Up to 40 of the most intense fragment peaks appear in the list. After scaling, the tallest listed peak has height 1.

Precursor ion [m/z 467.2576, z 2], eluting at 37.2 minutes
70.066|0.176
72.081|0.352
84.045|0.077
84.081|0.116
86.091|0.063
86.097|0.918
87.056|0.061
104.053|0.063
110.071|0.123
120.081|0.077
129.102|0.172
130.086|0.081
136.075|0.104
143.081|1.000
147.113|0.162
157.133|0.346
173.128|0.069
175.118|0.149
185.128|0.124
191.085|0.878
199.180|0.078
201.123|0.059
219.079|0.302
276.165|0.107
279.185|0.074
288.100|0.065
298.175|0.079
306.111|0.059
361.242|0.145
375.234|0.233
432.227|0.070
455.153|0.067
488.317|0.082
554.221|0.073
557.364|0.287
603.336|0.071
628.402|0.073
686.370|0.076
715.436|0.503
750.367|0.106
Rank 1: SMSAPVTLK
P(correct): 99%
Close rivals: none found
Share of listed intensity explained: 60%
Bonds covered: 5 of 8
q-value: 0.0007
Observed mass: 932.501 Da
Peaks accounted for:
immonium P 70.066
immonium V 72.081
immonium K-NH3 84.081
immonium L/I 86.097
immonium M 104.053
y1-H2O 129.102
y1-NH3 130.086
y1 147.113
internal VT-CO 173.128
a2 191.085
internal VT 201.123
b2 219.079
y5²⁺ 279.185
b3-H2O 288.100
internal PVT 298.175
b3 306.111
y3 361.242
y5 557.364
y6 628.402
y7 715.436

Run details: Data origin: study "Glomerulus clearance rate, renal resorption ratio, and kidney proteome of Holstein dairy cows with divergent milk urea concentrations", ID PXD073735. The sample is from Bos taurus. The study asks why Holstein dairy cows with high milk urea concentrations have lower renal clearance of urea, uric acid and creatinine. It compares renal clearance and the kidney cortex and medulla proteome of 9 high-milk-urea cows with 9 low-milk-urea cows kept on the same diet. Sample conditions: strain: German Holstein; material: kidney cortex and medulla; medium: total mixed ration, 15% crude protein. The digesting enzyme was trypsin. What were the spectra measured on? Q Exactive HF.